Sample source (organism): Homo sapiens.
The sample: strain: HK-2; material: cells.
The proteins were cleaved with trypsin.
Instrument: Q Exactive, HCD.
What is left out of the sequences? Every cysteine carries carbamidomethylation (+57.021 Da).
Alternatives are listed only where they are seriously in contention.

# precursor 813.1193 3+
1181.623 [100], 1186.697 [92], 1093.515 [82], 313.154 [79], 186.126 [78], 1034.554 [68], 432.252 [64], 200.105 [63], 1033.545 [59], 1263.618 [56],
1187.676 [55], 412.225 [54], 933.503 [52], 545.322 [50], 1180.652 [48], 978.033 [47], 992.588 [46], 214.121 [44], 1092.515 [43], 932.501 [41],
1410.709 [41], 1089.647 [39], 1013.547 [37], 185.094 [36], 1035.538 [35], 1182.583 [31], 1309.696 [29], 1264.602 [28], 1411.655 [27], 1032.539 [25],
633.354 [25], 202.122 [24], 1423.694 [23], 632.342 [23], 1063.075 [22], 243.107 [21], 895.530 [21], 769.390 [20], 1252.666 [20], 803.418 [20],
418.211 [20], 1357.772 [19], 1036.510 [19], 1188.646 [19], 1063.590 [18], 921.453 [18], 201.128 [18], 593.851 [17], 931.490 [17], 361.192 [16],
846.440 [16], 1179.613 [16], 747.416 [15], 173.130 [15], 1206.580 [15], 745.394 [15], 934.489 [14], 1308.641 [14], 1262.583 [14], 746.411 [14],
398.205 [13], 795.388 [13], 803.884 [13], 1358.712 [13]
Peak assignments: 895.53 (y(8)); 992.59 (y(9) +P); 1089.65 (y(10) +P); 545.32 (y(10)++); 1186.70 (y(11) +P); 593.85 (y(11)++); 1357.77 (y(13) +GN); 978.03 (y(20)++); 1013.55 (y(21)++ +A); 1063.08 (y(22)++ +V); 185.09 (b(2) +(+42.01)-AA); 313.15 (b(3) +Q); 412.23 (b(4) +V); 633.35 (b(7)-H2O); 214.12 (internal AAA); 398.21 (internal PAAAS)
Rank 1: (+42.01)-AAQVAPAAASSLGNPPPPPPSELKK (probable)
Mods: acetylation on the N-terminus
Formula: C109H177N29O34
Error: +14.3 ppm
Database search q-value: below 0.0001
Organism: Homo sapiens
Neutral mass: 2436.336 Da